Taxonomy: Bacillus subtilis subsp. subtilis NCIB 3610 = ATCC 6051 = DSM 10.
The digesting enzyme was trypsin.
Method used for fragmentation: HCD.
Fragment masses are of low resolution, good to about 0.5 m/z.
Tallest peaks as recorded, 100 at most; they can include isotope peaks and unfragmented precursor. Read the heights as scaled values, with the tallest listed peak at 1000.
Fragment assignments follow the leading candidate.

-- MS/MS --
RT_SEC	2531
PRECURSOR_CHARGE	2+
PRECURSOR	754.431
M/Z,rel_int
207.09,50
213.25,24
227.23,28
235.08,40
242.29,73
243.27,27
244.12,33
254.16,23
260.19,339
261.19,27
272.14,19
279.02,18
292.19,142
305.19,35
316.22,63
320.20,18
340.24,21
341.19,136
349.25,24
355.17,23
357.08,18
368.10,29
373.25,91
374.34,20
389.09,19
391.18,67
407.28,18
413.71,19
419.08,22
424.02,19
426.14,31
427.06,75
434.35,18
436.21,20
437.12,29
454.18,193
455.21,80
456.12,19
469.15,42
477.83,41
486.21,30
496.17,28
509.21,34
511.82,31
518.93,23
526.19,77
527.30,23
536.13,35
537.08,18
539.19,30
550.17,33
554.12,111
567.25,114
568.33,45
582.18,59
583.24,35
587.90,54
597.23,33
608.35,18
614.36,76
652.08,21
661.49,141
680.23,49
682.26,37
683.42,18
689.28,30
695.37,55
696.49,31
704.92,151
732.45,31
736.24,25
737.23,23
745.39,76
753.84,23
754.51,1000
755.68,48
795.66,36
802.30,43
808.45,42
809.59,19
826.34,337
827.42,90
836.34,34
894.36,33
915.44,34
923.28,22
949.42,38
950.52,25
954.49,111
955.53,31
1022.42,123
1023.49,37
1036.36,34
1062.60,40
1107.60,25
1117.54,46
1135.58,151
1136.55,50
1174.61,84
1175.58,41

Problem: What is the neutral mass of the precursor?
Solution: 1506.847 Da, found by subtracting 1.00728 from the m/z and multiplying the difference by 2.

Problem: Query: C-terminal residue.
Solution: K, that is, lysine.

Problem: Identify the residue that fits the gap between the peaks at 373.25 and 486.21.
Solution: The match is leucine or isoleucine (L/I): gap 112.96, residue mass 113.08.

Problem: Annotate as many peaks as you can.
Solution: [(260.19, "y2"), (355.17, "y3-H2O"), (373.25, "y3"), (374.34, "y3 isotope"), (391.18, "b4"), (413.71, "y7(2+)"), (477.83, "y8(2+)"), (486.21, "y4"), (526.19, "a5"), (536.13, "b5-H2O"), (554.12, "b5"), (587.90, "y10(2+)"), (614.36, "y5"), (661.49, "y11(2+)"), (682.26, "b6"), (683.42, "b6 isotope"), (704.92, "y12(2+)"), (745.39, "precursor-H2O(2+)"), (808.45, "y7-H2O"), (809.59, "y7-H2O isotope"), (826.34, "y7"), (827.42, "y7 isotope"), (894.36, "b8"), (954.49, "y8"), (955.53, "y8 isotope"), (1022.42, "b9"), (1023.49, "b9 isotope"), (1107.60, "a10"), (1135.58, "b10"), (1136.55, "b10 isotope"), (1174.61, "y10"), (1175.58, "y10 isotope")]

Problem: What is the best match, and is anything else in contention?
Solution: VSFGYKPDQLILK
P(correct): 99%